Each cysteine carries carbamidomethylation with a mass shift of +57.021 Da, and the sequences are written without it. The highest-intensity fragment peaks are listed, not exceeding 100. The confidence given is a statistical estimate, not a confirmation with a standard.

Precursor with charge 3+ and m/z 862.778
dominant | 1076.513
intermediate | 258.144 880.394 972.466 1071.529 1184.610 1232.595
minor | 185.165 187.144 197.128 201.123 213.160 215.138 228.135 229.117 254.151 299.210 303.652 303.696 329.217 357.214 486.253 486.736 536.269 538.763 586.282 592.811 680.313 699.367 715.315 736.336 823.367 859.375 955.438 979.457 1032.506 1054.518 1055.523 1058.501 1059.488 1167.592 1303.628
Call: SGLVESGDNIVIVAGVPVGSGGTNTMR, 99%
Theoretical neutral mass: 2585.3119 Da; Bonds covered: 14 of 26; Organism: Streptococcus mutans; Precursor neutral mass: 2585.312 Da; Order not fixed by the main ion series: S1-L3, S6-N9, G15-V16, G21-R27
Identified fragments: 736.336 -> y7 | 823.367 -> y8 | 880.394 -> y9 | 979.457 -> y10 | 1076.513 -> y11 | 538.763 -> y11 2+ | 1232.595 -> y13 | 1303.628 -> y14 | 258.144 -> b3 | 357.214 -> b4 | 486.253 -> b5 | 859.375 -> b9 | 972.466 -> b10 | 1071.529 -> b11 | 1184.610 -> b12 | 1058.501 -> y11-H2O | 1059.488 -> y11-NH3 | 955.438 -> b10-NH3 | 1167.592 -> b12-NH3 | 329.217 -> a4 | 185.165 -> int(LV-CO) | 197.128 -> int(VP) | 201.123 -> int(VE-CO) | 213.160 -> int(LV) | 228.135 -> int(NI) | 229.117 -> int(VE)

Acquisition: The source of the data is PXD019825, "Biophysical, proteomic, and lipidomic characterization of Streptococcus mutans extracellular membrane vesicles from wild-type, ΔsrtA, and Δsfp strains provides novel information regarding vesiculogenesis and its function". Species: Streptococcus mutans serotype C. Sample conditions: material: cytoplasmic membrane; medium: Terleckyj defined medium; genotype: wild type. Protease for the digest: trypsin. Measured on Q Exactive HF.